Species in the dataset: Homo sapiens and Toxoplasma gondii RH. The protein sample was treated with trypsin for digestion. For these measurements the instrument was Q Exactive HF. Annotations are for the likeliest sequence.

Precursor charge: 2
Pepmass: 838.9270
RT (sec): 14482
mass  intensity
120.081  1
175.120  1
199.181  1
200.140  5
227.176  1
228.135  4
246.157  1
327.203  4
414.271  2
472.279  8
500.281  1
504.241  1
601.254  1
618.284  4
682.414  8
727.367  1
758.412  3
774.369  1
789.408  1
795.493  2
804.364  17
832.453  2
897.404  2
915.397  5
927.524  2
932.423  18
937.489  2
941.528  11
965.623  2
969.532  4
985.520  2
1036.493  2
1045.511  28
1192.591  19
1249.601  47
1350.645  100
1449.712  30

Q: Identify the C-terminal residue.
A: R = arginine.

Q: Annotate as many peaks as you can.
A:
175.120	y1
246.157	y2
504.241	y4
618.284	y5
804.364	y6
932.423	y7
1045.511	y8
1192.591	y9
1249.601	y10
1350.645	y11
1449.712	y12
228.135	b2
327.203	b3
601.254	y5-NH3
915.397	y7-NH3
200.140	a2
120.081	imm. F

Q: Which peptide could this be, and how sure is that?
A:
1. NLVTGFLQWNEEAR | very high, 99%

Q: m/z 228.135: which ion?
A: You are looking at b2 at m/z 228.135, which corresponds to the first 2 residues (NL), charge 1+.